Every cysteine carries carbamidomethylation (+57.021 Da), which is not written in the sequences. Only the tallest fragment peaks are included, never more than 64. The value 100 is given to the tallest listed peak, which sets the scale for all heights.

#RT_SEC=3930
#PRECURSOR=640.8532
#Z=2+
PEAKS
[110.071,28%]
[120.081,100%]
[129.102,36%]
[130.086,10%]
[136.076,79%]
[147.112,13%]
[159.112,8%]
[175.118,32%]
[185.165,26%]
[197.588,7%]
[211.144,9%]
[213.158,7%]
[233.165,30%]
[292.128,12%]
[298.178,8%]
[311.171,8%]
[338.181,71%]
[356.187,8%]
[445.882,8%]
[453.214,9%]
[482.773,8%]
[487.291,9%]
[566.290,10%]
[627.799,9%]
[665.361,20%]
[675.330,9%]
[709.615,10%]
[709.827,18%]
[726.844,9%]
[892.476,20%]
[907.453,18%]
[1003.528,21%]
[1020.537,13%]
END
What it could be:
1. FLQNLVLDYR, 0.99
Monoisotopic mass: 1279.6925 Da
Precursor error: -0.5 ppm
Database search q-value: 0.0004
Neutral mass: 1279.692 Da
Order not shown by the fragments: F1-L2, N4-L5
Assigned peaks: 120.081 = immonium F, 136.076 = immonium Y, 338.181 = y2, 175.118 = y1, 233.165 = a2, 185.165 = int LV-CO, 1003.528 = y8-NH3, 892.476 = y7, 665.361 = y5, 1020.537 = y8, 566.290 = y4, 453.214 = y3, 213.158 = int LV

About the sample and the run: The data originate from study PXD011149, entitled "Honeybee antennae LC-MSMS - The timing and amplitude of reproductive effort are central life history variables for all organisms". Material from Apis mellifera was analysed. Proteins were proteolysed with trypsin. Acquisition was done on Q Exactive.